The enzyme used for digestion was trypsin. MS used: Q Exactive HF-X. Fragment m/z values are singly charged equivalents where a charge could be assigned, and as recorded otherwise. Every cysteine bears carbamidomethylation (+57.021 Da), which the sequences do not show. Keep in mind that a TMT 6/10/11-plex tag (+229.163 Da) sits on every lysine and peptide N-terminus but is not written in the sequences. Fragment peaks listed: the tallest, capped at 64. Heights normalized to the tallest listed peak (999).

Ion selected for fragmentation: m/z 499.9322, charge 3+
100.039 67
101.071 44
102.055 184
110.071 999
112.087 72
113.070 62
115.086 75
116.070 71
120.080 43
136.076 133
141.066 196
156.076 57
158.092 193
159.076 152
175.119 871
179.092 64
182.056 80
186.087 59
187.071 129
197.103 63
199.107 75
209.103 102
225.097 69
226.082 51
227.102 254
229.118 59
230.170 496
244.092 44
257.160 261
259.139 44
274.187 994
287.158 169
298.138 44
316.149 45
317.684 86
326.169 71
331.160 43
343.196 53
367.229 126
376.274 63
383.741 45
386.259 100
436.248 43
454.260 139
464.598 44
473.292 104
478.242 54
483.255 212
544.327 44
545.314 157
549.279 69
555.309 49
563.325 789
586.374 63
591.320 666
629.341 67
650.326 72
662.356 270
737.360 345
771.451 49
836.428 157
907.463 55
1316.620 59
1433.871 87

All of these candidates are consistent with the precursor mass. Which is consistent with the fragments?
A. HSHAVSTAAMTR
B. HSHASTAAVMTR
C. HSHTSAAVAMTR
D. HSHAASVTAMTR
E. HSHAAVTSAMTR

Answer: A (HSHAVSTAAMTR).

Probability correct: 0.99
Annotated peaks: H immonium at 110.071, R-NH3 immonium at 112.087, y1-NH3 at 158.092, y1 at 175.119, int SH-CO at 197.103, int HA at 209.103, int SH at 225.097, cleaved tag at 230.170, y2-NH3 at 259.139, b3-H2O^2+ at 287.158, int STAA at 331.160, b1 at 367.229, b2-H2O at 436.248, b2 at 454.260, y4 at 478.242, y5 at 549.279, a3 at 563.325, b3 at 591.320, y6 at 650.326, b4 at 662.356, y7 at 737.360, y8 at 836.428, y9 at 907.463